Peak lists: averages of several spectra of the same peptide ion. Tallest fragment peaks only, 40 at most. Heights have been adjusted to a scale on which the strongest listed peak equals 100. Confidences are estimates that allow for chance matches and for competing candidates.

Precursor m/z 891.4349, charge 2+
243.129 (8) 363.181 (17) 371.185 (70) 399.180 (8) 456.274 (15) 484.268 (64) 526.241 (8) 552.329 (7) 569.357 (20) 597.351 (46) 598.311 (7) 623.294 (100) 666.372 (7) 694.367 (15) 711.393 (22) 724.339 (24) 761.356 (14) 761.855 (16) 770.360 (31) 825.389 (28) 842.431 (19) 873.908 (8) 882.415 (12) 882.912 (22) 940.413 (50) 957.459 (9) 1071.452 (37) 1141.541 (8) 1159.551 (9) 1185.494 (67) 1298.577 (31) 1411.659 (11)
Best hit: LEQLLNMDTTPYTDK
Estimated probability: 99%
Backbone bonds with an ion: 11 of 14; Protein's organism: Zea mays
Interpreted peaks: y3 (363.181) | y4 (526.241) | y5 (623.294) | y6 (724.339) | y7 (825.389) | y8 (940.413) | y9 (1071.452) | y10 (1185.494) | y11 (1298.577) | y12 (1411.659) | y13^2+ (770.360) | b2 (243.129) | b3 (371.185) | b4 (484.268) | b5 (597.351) | b6 (711.393) | b7 (842.431) | b8 (957.459) | b10 (1159.551) | y13-H2O^2+ (761.356) | y13-NH3^2+ (761.855) | b6-NH3 (694.367) | b10-H2O (1141.541) | a4 (456.274) | a5 (569.357) | precursor-H2O^2+ (882.415) | precursor-NH3^2+ (882.912)

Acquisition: The sample comes from Zea mays. Precursors were fragmented using CID.